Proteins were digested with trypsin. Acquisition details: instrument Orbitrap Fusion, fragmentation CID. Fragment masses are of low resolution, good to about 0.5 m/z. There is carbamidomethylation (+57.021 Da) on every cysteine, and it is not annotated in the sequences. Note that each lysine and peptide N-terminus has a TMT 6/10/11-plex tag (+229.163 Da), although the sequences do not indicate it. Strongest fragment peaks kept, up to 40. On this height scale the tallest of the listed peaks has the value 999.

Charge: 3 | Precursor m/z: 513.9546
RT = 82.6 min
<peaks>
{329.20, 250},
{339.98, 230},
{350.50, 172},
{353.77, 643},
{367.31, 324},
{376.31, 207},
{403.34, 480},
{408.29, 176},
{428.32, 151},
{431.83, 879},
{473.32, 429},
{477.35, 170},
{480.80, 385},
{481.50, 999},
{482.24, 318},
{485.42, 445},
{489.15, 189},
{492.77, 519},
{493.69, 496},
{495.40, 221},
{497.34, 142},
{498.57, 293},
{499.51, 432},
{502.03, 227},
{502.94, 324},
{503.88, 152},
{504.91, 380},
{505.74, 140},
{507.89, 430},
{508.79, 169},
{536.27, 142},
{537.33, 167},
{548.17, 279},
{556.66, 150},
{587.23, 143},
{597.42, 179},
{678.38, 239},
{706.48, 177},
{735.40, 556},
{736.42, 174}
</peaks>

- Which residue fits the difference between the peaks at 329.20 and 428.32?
  For a gap of 99.12, the match is valine (V), with residue mass 99.07.

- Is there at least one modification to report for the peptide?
  No, none to report.

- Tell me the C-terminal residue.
  Arginine [R].

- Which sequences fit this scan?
  HPEIVGYSVPGR
How sure: 95%

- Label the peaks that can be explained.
  329.20 -> y3, 339.98 -> y6++, 353.77 -> b4++, 367.31 -> b1, 403.34 -> b5++, 428.32 -> y4, 431.83 -> b6++, 497.34 -> y5-H2O, 587.23 -> y11++, 678.38 -> y6, 706.48 -> b4, 735.40 -> y7, 736.42 -> y7 isotope